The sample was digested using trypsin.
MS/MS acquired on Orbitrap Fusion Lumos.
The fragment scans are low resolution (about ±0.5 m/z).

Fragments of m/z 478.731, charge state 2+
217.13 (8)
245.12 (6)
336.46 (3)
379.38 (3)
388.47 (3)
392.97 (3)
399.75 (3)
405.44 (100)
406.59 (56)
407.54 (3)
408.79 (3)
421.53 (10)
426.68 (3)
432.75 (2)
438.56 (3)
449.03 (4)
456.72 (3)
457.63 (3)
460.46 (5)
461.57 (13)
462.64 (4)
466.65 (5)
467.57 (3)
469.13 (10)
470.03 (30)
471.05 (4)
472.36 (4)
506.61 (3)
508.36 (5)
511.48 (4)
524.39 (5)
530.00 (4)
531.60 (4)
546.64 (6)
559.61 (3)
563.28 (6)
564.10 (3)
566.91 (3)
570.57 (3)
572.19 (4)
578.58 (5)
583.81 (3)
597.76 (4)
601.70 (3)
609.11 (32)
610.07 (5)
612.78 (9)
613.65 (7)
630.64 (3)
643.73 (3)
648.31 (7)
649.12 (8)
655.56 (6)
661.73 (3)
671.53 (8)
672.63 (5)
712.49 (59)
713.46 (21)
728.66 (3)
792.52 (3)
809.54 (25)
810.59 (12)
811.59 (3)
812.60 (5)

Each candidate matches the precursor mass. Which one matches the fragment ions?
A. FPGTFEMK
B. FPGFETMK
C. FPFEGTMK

It's B: FPGFETMK. Tally of matched b and y ions: 7 for A, 9 for B and 7 for C.

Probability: 99%
Fragment matches: 405.44 y7++ | 712.49 y6+ | 470.03 p-H2O++ | 809.54 y7+ | 713.46 y6+ isotope | 245.12 b2+ | 508.36 y4+ | 379.38 y3+